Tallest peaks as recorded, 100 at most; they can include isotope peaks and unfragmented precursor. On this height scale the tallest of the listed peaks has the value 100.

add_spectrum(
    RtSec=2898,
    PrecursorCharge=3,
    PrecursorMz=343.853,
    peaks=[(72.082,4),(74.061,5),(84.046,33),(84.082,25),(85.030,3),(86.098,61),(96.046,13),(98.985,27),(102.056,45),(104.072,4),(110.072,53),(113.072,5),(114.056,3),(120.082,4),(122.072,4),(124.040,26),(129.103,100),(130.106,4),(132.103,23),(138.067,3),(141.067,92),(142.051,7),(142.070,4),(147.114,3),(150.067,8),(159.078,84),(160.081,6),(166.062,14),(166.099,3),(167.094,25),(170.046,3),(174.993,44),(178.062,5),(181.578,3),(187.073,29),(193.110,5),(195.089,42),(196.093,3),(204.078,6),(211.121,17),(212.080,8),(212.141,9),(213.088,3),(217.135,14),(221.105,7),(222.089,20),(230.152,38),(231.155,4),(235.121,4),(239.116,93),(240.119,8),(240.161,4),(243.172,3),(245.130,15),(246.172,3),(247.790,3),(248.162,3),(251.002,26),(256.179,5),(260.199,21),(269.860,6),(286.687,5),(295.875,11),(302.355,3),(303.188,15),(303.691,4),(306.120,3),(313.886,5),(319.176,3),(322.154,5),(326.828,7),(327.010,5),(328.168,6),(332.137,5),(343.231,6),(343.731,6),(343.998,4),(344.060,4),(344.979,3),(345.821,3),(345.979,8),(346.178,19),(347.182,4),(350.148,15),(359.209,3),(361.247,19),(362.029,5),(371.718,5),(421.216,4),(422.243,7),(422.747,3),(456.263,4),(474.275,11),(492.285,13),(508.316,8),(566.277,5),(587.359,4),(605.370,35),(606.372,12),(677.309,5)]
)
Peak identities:
y1 +L 132.103
y2 +K 260.199
y3 +T 361.247
y4 +F 508.316
y5 +P 605.370
y5 2+ 303.188
y6 2+ +H 371.718
y7 2+ +T 422.243
b2 +GE 187.073
y2-NH3 243.172
y5-H2O 587.359
a2 159.078
internal PFT-H2O 328.168
internal PFT 346.178
internal PFTK 474.275
imm(T) 74.061
imm(E-H2O) 84.046
imm(K-NH3) 84.082
imm(L/I) 86.098
imm(E) 102.056
imm(H) 110.072
imm(F) 120.082
a2 isotope 160.081
y5 2+ isotope 303.691
internal PFT isotope 347.182
y7 2+ isotope 422.747
y5 isotope 606.372
Proposed sequence: GETHPFTKL
Reliability: 99%
Also possible: none
Molecular formula: C47H72N12O14; Monoisotopic mass: 1028.5291 Da; Intensity explained: 38%; Backbone bonds with an ion: 7 of 8; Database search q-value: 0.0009; Measured neutral mass: 1028.537 Da

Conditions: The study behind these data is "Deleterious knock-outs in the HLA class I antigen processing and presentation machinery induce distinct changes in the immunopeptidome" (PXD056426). Sample source (organism): Homo sapiens. Sample conditions: strain: HAP1; material: cultured cells; extract: HLA class I immunopeptides (W6/32 immunoprecipitation). No enzymatic digestion preceded the measurement of these peptides. Instrument: Q Exactive HF; fragmentation: HCD.